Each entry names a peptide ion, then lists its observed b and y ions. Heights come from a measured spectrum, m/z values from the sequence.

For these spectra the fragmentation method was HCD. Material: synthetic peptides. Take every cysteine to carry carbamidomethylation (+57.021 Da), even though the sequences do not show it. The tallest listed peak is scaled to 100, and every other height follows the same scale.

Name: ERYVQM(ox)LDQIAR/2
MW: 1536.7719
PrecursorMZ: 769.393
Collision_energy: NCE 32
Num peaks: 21
175.119 46 y(1)
246.156 6 y(2)
286.151 17 b(2)
359.240 8 y(3)
449.214 4 b(3)
487.299 100 y(4)
526.247 4 b(8)++
548.283 8 b(4)
602.326 12 y(5)
676.341 6 b(5)
704.872 24 y(11)++
715.410 10 y(6)
862.445 7 y(7)
936.461 4 b(7)
990.504 10 y(8)
1051.488 32 b(8)
1089.572 6 y(9)
1179.546 9 b(9)
1252.635 4 y(10)
1292.630 7 b(10)
1363.667 5 b(11)

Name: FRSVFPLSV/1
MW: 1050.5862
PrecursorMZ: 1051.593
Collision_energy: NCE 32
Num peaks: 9
205.118 12 y(2)
304.177 33 b(2)
391.209 19 b(3)
415.255 100 y(4)
490.277 19 b(4)
562.324 47 y(5)
637.346 55 b(5)
847.482 11 b(7)
934.515 39 b(8)

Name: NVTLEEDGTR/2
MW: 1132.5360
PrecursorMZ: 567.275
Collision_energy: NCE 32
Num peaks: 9
175.119 4 y(1)
214.119 20 b(2)
315.166 7 b(3)
333.188 18 y(3)
448.215 5 y(4)
577.258 13 y(5)
706.300 30 y(6)
819.384 26 y(7)
920.432 100 y(8)